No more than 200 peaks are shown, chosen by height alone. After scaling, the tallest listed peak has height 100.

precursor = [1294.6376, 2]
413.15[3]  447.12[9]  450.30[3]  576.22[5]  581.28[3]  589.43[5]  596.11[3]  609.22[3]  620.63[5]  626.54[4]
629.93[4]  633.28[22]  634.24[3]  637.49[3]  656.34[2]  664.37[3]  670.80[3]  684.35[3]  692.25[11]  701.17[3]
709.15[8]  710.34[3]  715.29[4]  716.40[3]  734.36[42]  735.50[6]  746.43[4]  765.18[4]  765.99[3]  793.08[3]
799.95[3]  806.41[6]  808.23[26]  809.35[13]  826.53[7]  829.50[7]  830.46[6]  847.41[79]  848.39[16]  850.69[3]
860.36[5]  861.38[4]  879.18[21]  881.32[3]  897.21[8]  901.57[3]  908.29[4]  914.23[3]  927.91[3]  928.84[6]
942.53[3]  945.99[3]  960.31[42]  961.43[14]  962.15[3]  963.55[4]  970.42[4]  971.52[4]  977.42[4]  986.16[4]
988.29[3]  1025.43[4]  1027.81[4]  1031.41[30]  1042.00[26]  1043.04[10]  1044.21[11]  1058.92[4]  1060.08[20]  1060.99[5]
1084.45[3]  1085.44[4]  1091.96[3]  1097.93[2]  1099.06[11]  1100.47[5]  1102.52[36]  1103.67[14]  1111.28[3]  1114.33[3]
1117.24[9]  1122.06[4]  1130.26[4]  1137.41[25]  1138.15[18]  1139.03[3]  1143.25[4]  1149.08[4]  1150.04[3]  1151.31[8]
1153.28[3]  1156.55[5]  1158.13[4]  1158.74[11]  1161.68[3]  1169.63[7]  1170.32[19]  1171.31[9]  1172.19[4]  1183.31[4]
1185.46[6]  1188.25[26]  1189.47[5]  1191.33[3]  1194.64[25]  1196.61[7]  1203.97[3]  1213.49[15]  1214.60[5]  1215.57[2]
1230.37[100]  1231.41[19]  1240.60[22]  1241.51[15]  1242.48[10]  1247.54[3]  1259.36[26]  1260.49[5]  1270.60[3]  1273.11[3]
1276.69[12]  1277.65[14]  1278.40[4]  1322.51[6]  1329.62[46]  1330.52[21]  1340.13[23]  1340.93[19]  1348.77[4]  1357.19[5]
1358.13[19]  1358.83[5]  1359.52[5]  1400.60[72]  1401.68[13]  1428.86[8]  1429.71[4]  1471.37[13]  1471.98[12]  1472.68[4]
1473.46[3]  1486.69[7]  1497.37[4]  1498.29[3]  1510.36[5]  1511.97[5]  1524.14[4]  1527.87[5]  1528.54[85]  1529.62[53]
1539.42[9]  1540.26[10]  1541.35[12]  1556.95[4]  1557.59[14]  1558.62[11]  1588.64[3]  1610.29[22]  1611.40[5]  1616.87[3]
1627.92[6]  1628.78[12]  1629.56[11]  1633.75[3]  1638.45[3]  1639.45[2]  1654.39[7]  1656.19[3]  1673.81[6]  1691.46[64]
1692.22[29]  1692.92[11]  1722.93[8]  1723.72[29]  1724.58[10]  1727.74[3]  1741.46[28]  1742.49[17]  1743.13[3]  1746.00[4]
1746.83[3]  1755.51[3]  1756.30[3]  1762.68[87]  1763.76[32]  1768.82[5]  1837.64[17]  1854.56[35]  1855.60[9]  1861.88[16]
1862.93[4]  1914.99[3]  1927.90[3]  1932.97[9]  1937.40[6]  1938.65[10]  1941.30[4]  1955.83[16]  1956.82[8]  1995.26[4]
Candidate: SINPDEAVAYGAAVQAAILTGEGNEK
Estimated confidence: high
Molecular formula: C111H178N30O41
Error: -6.2 ppm
Explained intensity: 62%
Bond coverage: 19 of 25
Source protein: Os03g0276500 protein (Os03g0276500, A3AGK4)
Position in protein: 368-393
Measured neutral mass: 2587.261 Da
Order taken from the database: S1-I2, P4-E6, G23-K26
Identified fragments:
447.12	y4
576.22	y5
633.28	y6
734.36	y7
847.41	y8
960.31	y9
1031.41	y10
1102.52	y11
1230.37	y12
1329.62	y13
1400.60	y14
1471.37	y15
1528.54	y16
1691.46	y17
1762.68	y18
1861.88	y19
1932.97	y20
1137.41	y23^2
1194.64	y24^2
897.21	b9
1060.08	b10
1117.24	b11
1188.25	b12
1259.36	b13
1557.59	b16
1628.78	b17
1854.56	b19
1955.83	b20
1213.49	y12-NH3
709.15	b7-H2O
808.23	b8-H2O
879.18	b9-H2O
1170.32	b12-H2O
1539.42	b16-H2O
1723.72	b18-H2O
1837.64	b19-NH3
634.24	y6 iso1
710.34	b7-H2O iso1
735.50	y7 iso1
809.35	b8-H2O iso1
848.39	y8 iso1
961.43	y9 iso1
1060.99	b10 iso1
1103.67	y11 iso1
1214.60	y12-NH3 iso1
1231.41	y12 iso1
1260.49	b13 iso1
1330.52	y13 iso1
1401.68	y14 iso1
1529.62	y16 iso1
1540.26	b16-H2O iso1
1558.62	b16 iso1
1724.58	b18-H2O iso1
1763.76	y18 iso1
1855.60	b19 iso1
1862.93	y19 iso1
1956.82	b20 iso1

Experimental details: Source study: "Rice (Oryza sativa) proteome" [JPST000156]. Organism(s): Oryza sativa. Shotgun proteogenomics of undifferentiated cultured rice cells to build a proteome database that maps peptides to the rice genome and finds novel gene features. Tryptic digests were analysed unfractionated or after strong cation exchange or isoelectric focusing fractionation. Conditions of this sample: material: undifferentiated cultured cells; extract: tryptic digest; fraction: IEF fraction 1. Protease for the digest: trypsin. Instrument: LTQ Orbitrap. MS2 resolution: low (0.5 m/z tolerance).